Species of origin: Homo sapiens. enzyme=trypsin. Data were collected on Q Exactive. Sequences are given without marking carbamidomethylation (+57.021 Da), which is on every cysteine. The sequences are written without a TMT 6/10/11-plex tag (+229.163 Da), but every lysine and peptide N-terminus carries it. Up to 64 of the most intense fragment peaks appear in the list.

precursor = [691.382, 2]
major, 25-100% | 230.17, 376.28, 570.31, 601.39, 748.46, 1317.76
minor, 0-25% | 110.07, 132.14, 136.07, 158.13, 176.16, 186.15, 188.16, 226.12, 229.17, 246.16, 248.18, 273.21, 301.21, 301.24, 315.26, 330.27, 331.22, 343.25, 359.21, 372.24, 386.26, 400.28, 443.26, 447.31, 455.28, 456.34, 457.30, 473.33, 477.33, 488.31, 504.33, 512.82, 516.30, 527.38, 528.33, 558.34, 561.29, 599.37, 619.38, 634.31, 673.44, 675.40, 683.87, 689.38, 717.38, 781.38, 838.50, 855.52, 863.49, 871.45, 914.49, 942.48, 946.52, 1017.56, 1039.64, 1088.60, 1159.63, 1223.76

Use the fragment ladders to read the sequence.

The precursor appears at m/z 691.382 with charge 2+; its neutral mass is 1380.749 Da.

y series | from C-terminus | start H2O + H+ (19.018):
y1 376.28: +357.26 = K(+229.16)
y2 447.31: +71.03 = A
y3 504.33: +57.02 = G
y4 601.39: +97.06 = P
y5 748.46: +147.07 = F
y6 863.49: +115.03 = D
Intact peptide (MH+) less the final y ion: 518.27 = a stretch that the mass alone does not identify

b-ion series, N-terminus onward, starting at 1.007 (a proton):
b1 301.21: +300.20 = A with the terminal +229.16
b2 372.24: +71.03 = A
b4 634.31: +262.07 = a gap that could be D + M(+15.99), or M + M
b5 781.38: +147.07 = F

b 372.24 plus y 863.49 differs from the neutral mass plus two protons by 147.03 = M(+15.99)

Sequence matched: AAM[Oxidation]DFPGAK (theoretical mass 1380.748 Da).

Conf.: near certain, 99%
Identified fragments:
- 376.28: y1
- 447.31: y2
- 504.33: y3
- 601.39: y4
- 748.46: y5
- 863.49: y6
- 301.21: b1
- 372.24: b2
- 634.31: b4
- 781.38: b5
- 946.52: y7-CH4SO
- 1017.56: y8-CH4SO
- 455.28: b3-CH4SO
- 570.31: b4-CH4SO
- 717.38: b5-CH4SO
- 871.45: b7-CH4SO
- 273.21: a1
- 226.12: internal PGA
- 230.17: whole tag